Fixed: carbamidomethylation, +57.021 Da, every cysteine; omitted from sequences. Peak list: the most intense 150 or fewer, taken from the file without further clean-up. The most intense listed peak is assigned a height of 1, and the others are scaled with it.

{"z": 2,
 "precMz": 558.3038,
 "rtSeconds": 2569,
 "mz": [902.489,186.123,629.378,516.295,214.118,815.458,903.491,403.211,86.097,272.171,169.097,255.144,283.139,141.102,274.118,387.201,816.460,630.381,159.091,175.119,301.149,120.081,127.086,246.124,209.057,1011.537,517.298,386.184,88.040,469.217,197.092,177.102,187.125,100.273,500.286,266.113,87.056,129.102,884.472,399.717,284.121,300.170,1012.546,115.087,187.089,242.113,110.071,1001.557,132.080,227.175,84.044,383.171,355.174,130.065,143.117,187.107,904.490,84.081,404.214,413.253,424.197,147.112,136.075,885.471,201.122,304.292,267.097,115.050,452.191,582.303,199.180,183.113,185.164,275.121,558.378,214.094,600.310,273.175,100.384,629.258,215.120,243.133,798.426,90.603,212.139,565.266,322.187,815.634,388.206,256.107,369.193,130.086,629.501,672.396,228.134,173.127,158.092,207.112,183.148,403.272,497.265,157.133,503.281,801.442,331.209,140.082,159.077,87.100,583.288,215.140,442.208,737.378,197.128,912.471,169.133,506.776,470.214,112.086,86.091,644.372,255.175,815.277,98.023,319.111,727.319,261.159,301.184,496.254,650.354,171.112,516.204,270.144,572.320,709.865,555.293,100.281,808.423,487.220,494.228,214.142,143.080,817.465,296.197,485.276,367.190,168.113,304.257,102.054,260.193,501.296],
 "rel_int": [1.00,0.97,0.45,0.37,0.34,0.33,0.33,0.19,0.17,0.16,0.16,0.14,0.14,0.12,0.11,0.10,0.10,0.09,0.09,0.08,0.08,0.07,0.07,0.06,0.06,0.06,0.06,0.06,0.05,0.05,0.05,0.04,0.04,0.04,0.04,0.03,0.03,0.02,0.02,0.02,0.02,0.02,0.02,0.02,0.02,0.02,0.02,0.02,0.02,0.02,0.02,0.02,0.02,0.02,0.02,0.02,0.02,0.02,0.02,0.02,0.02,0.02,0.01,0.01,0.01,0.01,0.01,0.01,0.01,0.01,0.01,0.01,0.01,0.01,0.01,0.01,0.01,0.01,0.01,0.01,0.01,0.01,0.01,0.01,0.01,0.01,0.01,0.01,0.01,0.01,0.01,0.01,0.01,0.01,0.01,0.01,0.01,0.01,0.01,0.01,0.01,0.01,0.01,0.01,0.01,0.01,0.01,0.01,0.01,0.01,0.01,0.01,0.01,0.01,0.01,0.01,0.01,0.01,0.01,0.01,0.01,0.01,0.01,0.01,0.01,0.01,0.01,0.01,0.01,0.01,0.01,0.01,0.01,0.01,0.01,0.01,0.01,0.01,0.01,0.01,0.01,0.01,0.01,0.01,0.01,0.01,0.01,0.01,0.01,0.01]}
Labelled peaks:
m/z 175.119: y(1) +R
m/z 272.171: y(2) +P
m/z 403.211: y(3) +M
m/z 516.295: y(4) +I
m/z 629.378: y(5) +L
m/z 815.458: y(6) +W
m/z 902.489: y(7) +S
m/z 1001.557: y(8) +V
m/z 214.118: b(2) +NV
m/z 301.149: b(3) +S
m/z 600.310: b(5) +WL
m/z 158.092: y(1)-NH3
m/z 255.144: y(2)-NH3
m/z 386.184: y(3)-NH3
m/z 798.426: y(6)-NH3
m/z 399.717: y(6)-NH3++
m/z 884.472: y(7)-H2O
m/z 197.092: b(2)-NH3
m/z 283.139: b(3)-H2O
m/z 284.121: b(3)-NH3
m/z 469.217: b(4)-H2O
m/z 582.303: b(5)-H2O
m/z 583.288: b(5)-NH3
m/z 87.056: a(1)
m/z 186.123: a(2)
m/z 572.320: a(5)
m/z 169.097: int VS-H2O
m/z 187.107: int VS
m/z 199.180: int LI-CO
m/z 227.175: int LI
m/z 246.124: int SW-CO
m/z 256.107: int SW-H2O
m/z 274.118: int SW
m/z 300.170: int WL
m/z 369.193: int SWL-H2O
m/z 387.201: int SWL
m/z 413.253: int WLI
m/z 500.286: int SWLI
m/z 86.097: imm. L/I
m/z 112.086: imm. R-NH3
m/z 159.091: imm. W
m/z 87.100: imm. L/I iso1
m/z 187.125: a(2) iso1
m/z 215.120: b(2) iso1
m/z 273.175: y(2) iso1
m/z 275.121: int SW iso1
m/z 388.206: int SWL iso1
m/z 404.214: y(3) iso1
m/z 517.298: y(4) iso1
m/z 630.381: y(5) iso1
m/z 816.460: y(6) iso1
m/z 817.465: y(6) iso2
m/z 885.471: y(7)-H2O iso1
m/z 903.491: y(7) iso1
m/z 904.490: y(7) iso2
Shortlist:
#1 NVSWLIMPR: 0.99
Calculated mass: 1114.5957 Da; Precursor mass error: -2.4 ppm; Bond coverage: 8 of 8; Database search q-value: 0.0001; From protein: Deoxyuridine 5'-triphosphate nucleotidohydrolase (TGGT1_233140, S7WJC8); Position in protein: 67-75; Protein's organism: Toxoplasma gondii; Order not fixed by the main ion series: none

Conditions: Species: Toxoplasma gondii GT1. Experimental condition: material: tachyzoites. The sample was digested using trypsin. The mass spectrometer was Q Exactive.